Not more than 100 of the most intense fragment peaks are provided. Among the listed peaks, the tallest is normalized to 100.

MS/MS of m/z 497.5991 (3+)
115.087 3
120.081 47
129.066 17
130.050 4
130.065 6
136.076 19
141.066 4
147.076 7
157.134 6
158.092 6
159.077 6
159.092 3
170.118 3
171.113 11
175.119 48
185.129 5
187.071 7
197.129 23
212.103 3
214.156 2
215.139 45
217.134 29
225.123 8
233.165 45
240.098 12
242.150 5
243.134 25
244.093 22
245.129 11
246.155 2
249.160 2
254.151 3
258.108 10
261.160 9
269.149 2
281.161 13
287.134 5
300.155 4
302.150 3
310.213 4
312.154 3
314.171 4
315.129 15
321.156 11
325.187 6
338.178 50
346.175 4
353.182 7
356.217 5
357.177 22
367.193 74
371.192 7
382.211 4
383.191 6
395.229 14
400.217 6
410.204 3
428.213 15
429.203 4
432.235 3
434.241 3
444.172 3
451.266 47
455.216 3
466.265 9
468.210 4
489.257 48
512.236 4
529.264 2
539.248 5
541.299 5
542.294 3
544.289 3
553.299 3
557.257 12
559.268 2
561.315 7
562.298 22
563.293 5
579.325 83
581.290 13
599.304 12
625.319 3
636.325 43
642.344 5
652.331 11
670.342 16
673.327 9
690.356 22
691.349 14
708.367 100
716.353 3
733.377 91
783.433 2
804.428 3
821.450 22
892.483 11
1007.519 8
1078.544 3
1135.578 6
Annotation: 175.119: y1+ +R; 338.178: y2+ +Y; 451.266: y3+ +L; 579.325: y4+ +Q; 708.367: y5+ +E; 821.450: y6+ +L; 892.483: y7+ +A; 1007.519: y8+ +D; 1078.544: y9+ +A; 1135.578: y10+ +G; 243.134: b2+ +EL; 356.217: b3+ +L; 599.304: b6+ +GAD; 670.342: b7+ +A; 783.433: b8+ +L; 158.092: y1-NH3+; 321.156: y2-NH3+; 434.241: y3-NH3+; 561.315: y4-H2O+; 562.298: y4-NH3+; 690.356: y5-H2O+; 691.349: y5-NH3+; 346.175: y5-NH3++; 804.428: y6-NH3+; 225.123: b2-H2O+; 395.229: b4-H2O+; 466.265: b5-H2O+; 581.290: b6-H2O+; 652.331: b7-H2O+; 215.139: a2+; 642.344: a7+; 129.066: GA internal; 157.134: AL-CO internal; 159.077: AD-CO internal; 171.113: LG internal; 185.129: AL internal; 187.071: AD internal; 214.156: QL-CO internal; 240.098: EQ-H2O internal; 242.150: QL internal; 244.093: GAD internal; 258.108: EQ internal; 300.155: DAL internal; 314.171: ALE internal; 315.129: GADA internal; 353.182: LEQ-H2O internal; 357.177: LGAD internal; 371.192: LEQ internal; 136.076: immonium Y
Candidates:
1) ELLGADALEQLYR	secure
Calculated monoisotopic mass: 1489.7777 Da
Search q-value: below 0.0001
Observed mass: 1489.775 Da
Residues whose order the peaks leave open: E1-L2
Likely also present: LFPFGWAR/2 at m/z 497.27, with 246.155: y2+; 261.160: b2+; 432.235: y3+; 489.257: y4+; 636.325: y5+; 733.377: y6+

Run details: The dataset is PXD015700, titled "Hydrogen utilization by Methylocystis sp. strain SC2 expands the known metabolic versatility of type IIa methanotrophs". The specimen is from Methylocystis hydrogenophila. Sample conditions: strain: SC2; material: cells. Proteins were subjected to digestion with trypsin. Instrument for these spectra: Q Exactive.